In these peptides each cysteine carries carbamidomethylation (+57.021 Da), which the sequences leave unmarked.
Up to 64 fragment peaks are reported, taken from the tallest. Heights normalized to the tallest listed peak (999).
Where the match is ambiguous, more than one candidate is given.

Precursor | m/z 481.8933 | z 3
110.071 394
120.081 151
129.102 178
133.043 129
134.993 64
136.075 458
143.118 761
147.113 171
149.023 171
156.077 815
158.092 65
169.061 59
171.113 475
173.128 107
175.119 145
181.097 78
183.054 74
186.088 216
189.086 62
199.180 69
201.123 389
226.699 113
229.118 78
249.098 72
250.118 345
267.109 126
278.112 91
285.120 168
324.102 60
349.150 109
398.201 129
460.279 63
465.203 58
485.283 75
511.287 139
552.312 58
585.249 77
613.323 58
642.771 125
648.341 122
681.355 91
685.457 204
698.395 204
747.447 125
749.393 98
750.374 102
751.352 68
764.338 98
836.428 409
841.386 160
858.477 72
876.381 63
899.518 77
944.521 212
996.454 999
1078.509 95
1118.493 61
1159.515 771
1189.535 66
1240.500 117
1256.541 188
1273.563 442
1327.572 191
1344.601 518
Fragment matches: 156.077 y1 +H, 285.120 y2 +E, 398.201 y3 +L, 511.287 y4 +L, 648.341 y5 +H, 749.393 y6 +T, 836.428 y7 +S, 996.454 y8 +C, 1159.515 y9 +Y, 1273.563 y10 +N, 1344.601 y11 +A, 171.113 b2 +VA, 267.109 y2-H2O, 1256.541 y10-NH3, 1327.572 y11-NH3, 143.118 a2, 158.092 AN-CO internal, 186.088 AN internal, 189.086 ST internal, 250.118 NY-CO internal, 278.112 NY internal, 324.102 YC internal, 349.150 ANY internal, 110.071 immonium H, 133.043 immonium C(cam), 136.075 immonium Y
Peptide: VANYCSTHLLEH
How sure: 99%
Other candidates: none in contention
Modified residues: only the fixed ones
Chemical formula: C62H94N18O20S
Theoretical neutral mass: 1442.6612 Da
Cleavages seen: 11 of 11
Source protein: Protein phosphatase 1B (PPM1B, O75688)
Position in protein: 67-78
Observed mass: 1442.658 Da
Termini: one end was not made by the enzyme
Order not fixed by the main ion series: none

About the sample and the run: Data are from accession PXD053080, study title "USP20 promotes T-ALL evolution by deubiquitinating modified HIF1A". Material from Homo sapiens was analysed. Sample details: material: cell lysate immunoprecipitate; genotype: USP20-Flag overexpression; treatment: anti-Flag (USP20-Flag) pull-down. Peptides were produced with trypsin as the protease. Instrument of acquisition: Orbitrap Exploris 480. Peaks come from MaxQuant's processed lists, in which most multiply charged fragments are given as 1+.